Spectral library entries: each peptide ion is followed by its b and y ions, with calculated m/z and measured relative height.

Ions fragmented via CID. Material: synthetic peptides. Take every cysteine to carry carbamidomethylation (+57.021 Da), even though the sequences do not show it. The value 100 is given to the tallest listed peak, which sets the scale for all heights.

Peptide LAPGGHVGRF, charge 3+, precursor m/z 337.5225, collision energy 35
185.128 12 b2
413.720 100 y8(2+)
449.238 2 y9(2+)

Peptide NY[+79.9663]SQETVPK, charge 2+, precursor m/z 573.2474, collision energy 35
244.166 57 y2
343.234 9 y3
358.080 59 b2
444.282 15 y4
445.112 9 b3
516.226 4 y8(2+)
701.383 14 y6
702.213 12 b5
788.415 100 y7
803.261 5 b6
902.329 34 b7
999.382 1 b8
1031.444 7 y8

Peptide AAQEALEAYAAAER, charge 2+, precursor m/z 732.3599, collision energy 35
271.140 2 b3
304.162 18 y2
375.199 50 y3
376.190 8 y7(2+)
400.183 7 b4
446.236 71 y4
471.220 21 b5
497.254 3 y9(2+)
517.273 67 y5
584.304 35 b6
661.323 28 y12(2+)
680.336 100 y6
696.841 19 y13(2+)
713.346 38 b7
751.373 67 y7
784.384 63 b8
880.416 91 y8
947.447 50 b9
993.500 58 y9
1018.484 73 b10
1064.537 20 y10
1089.521 53 b11
1160.558 34 b12
1193.580 11 y11
1289.601 9 b13

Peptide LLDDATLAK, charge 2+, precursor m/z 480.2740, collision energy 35
147.113 3 y1
227.175 15 b2
309.676 3 y6(2+)
331.234 2 y3
342.202 6 b3
367.190 5 y7(2+)
423.732 20 y8(2+)
432.282 9 y4
457.229 9 b4
503.319 7 y5
618.346 13 y6
629.314 4 b6
733.373 100 y7
813.435 3 b8
846.457 11 y8